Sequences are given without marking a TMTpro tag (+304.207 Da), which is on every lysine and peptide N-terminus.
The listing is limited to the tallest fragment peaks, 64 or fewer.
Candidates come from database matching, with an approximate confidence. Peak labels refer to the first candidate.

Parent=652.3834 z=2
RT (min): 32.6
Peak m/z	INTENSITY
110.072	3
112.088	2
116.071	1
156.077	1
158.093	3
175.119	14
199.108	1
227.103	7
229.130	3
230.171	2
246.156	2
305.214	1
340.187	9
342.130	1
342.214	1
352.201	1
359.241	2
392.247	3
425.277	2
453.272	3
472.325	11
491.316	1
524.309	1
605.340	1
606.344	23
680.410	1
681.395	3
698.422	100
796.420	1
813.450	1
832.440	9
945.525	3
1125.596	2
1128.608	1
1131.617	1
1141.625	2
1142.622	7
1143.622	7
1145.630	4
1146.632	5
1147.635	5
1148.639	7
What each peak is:
y1 175.119
y2 246.156
y3 359.241
y4 472.325
y6 698.422
y7 813.450
b1 392.247
b2 491.316
b3 606.344
b5 832.440
b6 945.525
y1-NH3 158.093
y2-NH3 229.130
y3-NH3 342.214
y6-H2O 680.410
y6-NH3 681.395
y7-NH3 796.420
internal PE-CO 199.108
internal PE 227.103
internal PEI 340.187
internal DPE 342.130
internal PEII 453.272
internal PEIIA 524.309
Imm-R-NH3 112.088
whole tag 305.214
Best candidate: SVDPEIIAR
Estimated probability: 99%
Mods: only the fixed ones
Protein match: ATP-dependent zinc metalloprotease YME1L1 (Yme1l1, O88967)
Residues: 470-478

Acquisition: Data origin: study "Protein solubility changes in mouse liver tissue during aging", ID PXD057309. Organism of origin: Mus musculus. Conditions of this sample: run type: fraction series; material: liver; fraction: 22. Enzymatic digestion was performed using trypsin. Fragmentation: HCD; instrument: Orbitrap Exploris 480.